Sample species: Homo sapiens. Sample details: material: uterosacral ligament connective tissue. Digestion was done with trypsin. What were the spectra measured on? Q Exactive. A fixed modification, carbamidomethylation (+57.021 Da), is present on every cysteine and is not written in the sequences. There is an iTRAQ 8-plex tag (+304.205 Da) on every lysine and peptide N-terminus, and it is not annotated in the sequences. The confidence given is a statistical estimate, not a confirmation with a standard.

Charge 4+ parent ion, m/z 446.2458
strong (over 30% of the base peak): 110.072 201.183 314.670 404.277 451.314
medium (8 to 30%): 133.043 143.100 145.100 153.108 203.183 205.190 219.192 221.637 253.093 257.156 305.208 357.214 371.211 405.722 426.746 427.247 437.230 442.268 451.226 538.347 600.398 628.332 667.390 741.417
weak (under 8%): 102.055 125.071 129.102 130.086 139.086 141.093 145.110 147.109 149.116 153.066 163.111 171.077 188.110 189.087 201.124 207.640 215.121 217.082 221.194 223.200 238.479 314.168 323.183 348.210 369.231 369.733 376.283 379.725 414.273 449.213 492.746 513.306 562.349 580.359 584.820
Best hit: HADICTLSEK
Assignment confidence: high
Theoretical neutral mass: 1780.9603 Da
Bonds covered: 8 of 9
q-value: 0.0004
Organism: Homo sapiens
Neutral mass: 1780.954 Da
Peptide ends: one end was not made by the enzyme
Ions assigned: 102.06 immonium E, 110.07 immonium H, 133.04 immonium C(cam), 189.09 internal SE-CO, 201.12 internal LS, 217.08 internal SE, 221.64 b1 2+, 257.16 b2 2+, 305.21 intact tag, 314.67 b3 2+, 371.21 b4 2+, 414.27 a1, 442.27 b1, 451.23 b5 2+, 451.31 y1, 492.75 b6-H2O 2+, 513.31 b2, 562.35 y2-H2O, 580.36 y2, 628.33 b3, 667.39 y3, 741.42 b4